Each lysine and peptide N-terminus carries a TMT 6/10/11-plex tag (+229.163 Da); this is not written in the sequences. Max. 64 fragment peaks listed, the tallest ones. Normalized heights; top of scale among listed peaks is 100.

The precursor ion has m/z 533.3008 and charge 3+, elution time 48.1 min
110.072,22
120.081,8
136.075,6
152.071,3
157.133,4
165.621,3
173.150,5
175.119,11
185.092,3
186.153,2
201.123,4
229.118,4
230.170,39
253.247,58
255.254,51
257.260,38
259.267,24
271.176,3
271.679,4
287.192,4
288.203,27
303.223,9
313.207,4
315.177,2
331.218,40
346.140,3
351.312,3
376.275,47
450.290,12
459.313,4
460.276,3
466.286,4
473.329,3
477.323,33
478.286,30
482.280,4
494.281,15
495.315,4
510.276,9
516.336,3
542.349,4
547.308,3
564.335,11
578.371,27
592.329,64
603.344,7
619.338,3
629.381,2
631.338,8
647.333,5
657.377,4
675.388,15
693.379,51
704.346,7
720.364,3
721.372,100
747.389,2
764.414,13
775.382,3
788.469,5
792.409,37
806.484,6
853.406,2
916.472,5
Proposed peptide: TFNEALDTTK, 99%
Elemental formula: C65[13C]8H118N14[15N]2O23; Precursor mass error: +2.6 ppm; Intensity explained: 61%; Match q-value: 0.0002; Taxon: Pisum sativum; Observed mass: 1596.881 Da
Assignments: 120.081 imm. F, 201.123 LD-CO internal, 229.118 LD internal, 230.170 tag ion, 303.223 a1, 331.218 b1, 376.275 y1, 450.290 a2, 459.313 y2-H2O, 460.276 b2-H2O, 477.323 y2, 478.286 b2, 564.335 a3, 578.371 y3, 592.329 b3, 675.388 y4-H2O, 693.379 a4, 704.346 b4-NH3, 721.372 b4, 764.414 a5, 775.382 b5-NH3, 788.469 y5-H2O, 792.409 b5, 806.484 y5

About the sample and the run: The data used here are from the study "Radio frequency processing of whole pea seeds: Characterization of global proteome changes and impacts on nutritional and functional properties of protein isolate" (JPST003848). The sample comes from Lathyrus oleraceus subsp. oleraceus. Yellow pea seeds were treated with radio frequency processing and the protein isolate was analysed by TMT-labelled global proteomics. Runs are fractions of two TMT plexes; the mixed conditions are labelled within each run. Conditions of this sample: material: seed protein isolate. The protease used was trypsin. The measurements were made on Q Exactive.